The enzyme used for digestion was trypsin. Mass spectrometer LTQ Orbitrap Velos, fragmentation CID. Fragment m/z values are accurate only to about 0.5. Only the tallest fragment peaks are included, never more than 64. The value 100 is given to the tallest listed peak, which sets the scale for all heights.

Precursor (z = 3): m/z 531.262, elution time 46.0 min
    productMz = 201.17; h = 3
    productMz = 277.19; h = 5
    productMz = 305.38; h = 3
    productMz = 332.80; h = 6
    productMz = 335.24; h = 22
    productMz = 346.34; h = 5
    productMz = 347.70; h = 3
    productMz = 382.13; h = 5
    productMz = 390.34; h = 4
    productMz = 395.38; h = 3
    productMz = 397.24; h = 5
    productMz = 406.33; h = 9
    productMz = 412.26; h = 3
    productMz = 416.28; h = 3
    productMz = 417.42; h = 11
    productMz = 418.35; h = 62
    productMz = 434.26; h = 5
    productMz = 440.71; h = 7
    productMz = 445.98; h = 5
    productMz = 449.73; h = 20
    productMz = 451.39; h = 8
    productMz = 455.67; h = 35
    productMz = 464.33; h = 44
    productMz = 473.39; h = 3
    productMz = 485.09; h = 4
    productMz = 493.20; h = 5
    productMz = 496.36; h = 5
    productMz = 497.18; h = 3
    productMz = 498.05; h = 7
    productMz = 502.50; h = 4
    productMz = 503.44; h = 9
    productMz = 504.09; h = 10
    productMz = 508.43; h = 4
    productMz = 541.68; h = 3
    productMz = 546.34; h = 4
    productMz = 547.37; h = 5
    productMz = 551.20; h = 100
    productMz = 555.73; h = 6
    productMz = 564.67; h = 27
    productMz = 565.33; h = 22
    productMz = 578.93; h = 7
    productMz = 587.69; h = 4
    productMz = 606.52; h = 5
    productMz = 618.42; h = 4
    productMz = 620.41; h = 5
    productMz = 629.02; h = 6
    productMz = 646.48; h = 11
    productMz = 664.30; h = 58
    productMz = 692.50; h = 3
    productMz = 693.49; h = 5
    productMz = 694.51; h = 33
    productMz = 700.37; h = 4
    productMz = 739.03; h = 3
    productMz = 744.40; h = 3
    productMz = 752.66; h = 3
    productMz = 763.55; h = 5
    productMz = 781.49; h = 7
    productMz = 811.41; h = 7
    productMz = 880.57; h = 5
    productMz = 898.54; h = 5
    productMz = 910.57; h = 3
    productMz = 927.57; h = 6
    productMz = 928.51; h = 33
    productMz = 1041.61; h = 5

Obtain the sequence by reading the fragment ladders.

Neutral precursor mass: 1590.764 Da, from m/z 531.262 at charge 3+.

y-ion ladder, read starting at the C-terminus, from H2O plus a proton (19.018):
y2 335.24: +316.22 = a gap that may be C(+57.02) + R (this step gives no order)
y3 464.33: +129.09 = E
y4 551.20: +86.87 = S
y5 664.30: +113.10 = L/I
y6 811.41: +147.11 = a mass that would fit F, or M(+15.99)
y7 898.54: +87.13 = S
Step from the final y ion to the whole peptide (MH+): 693.23 = a stretch of undetermined residues

Starting from a proton (1.007), the b series reads from the N-terminus:
b1 418.35: +417.34 = L/I with the terminal +304.21
b3 694.51: +276.16 = a gap that may be E + F, or E + M(+15.99), or L/I + Y (this step gives no order)
b4 781.49: +86.98 = S
b5 928.51: +147.02 = a mass that would fit F, or M(+15.99)
b6 1041.61: +113.10 = L/I

From these steps alone: (itraq8)-L(276.16 Da)S(147.02 Da)LSE(316.22 Da). I and L are not distinguished.

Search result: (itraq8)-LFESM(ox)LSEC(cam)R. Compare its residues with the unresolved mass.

276.16 Da is FE, whose residues add up to 276.111.
147.02 Da is M(ox), whose residues add up to 147.035.
316.22 Da is C(cam)R, whose residues add up to 316.132.
Total: 1590.769 Da calculated, 1590.764 Da from the precursor.

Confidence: firm, 99%
Peaks accounted for:
ion	m/z
y2	335.24
y3	464.33
y4	551.20
y5	664.30
y5^2	332.80
y6	811.41
y6^2	406.33
y7	898.54
y7^2	449.73
b1	418.35
b3	694.51
b4	781.49
b5	928.51
b6	1041.61
b7^2	564.67
b2-H2O	547.37
b4-H2O	763.55
b5-H2O^2	455.67
a1	390.34